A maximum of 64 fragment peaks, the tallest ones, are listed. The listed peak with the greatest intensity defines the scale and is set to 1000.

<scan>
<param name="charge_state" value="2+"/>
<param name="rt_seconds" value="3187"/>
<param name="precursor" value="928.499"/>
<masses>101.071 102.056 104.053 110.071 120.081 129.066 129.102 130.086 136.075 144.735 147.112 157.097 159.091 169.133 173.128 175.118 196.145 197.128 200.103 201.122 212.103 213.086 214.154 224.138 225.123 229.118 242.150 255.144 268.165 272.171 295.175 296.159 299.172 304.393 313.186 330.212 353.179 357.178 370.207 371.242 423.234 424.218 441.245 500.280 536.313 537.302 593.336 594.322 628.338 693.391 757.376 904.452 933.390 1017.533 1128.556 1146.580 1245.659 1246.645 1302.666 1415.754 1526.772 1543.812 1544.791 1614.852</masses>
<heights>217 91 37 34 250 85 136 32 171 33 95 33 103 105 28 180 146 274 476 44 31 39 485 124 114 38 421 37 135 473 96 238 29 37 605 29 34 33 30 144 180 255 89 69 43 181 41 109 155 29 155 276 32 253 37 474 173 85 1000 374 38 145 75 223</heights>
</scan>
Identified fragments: 101.071 a1 | 102.056 immonium E | 120.081 immonium F | 129.102 int. GV-CO | 157.097 int. GV | 169.133 int. VP-CO | 175.118 y1 | 197.128 int. VP | 200.103 int. AQ | 201.122 int. VE-CO | 214.154 a2 | 224.138 b2-H2O | 225.123 b2-NH3 | 229.118 int. VE | 242.150 b2 | 255.144 y2-NH3 | 272.171 y2 | 295.175 b3-H2O | 296.159 b3-NH3 | 299.172 int. QLG | 313.186 b3 | 357.178 int. QEV | 370.207 int. AQLG | 371.242 y3 | 423.234 b4-H2O | 424.218 b4-NH3 | 441.245 b4 | 500.280 y4 | 536.313 b5-H2O | 537.302 b5-NH3 | 593.336 b6-H2O | 594.322 b6-NH3 | 628.338 y5 | 693.391 b7-NH3 | 757.376 y6 | 904.452 y7 | 1017.533 y8 | 1128.556 y9-H2O | 1146.580 y9 | 1245.659 y10 | 1302.666 y11 | 1415.754 y12 | 1526.772 y13-NH3 | 1543.812 y13 | 1614.852 y14
Potential peptides:
  QLAQLGVELFEQEVPR (0.99)
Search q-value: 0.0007
Measured neutral mass: 1854.983 Da

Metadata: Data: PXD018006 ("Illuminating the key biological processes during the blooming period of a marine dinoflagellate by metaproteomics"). Origin (species): Prorocentrum donghaiense. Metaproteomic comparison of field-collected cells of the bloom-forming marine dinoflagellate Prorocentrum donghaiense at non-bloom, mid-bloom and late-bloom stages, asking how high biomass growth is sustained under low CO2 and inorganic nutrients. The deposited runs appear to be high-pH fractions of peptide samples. Conditions of this sample: material: cells (field phytoplankton); setting: coastal sea, dinoflagellate bloom area; extract: tryptic peptides, high-pH reversed-phase fraction. Digestion was done with trypsin. Instrument = Q Exactive HF; fragmentation = HCD.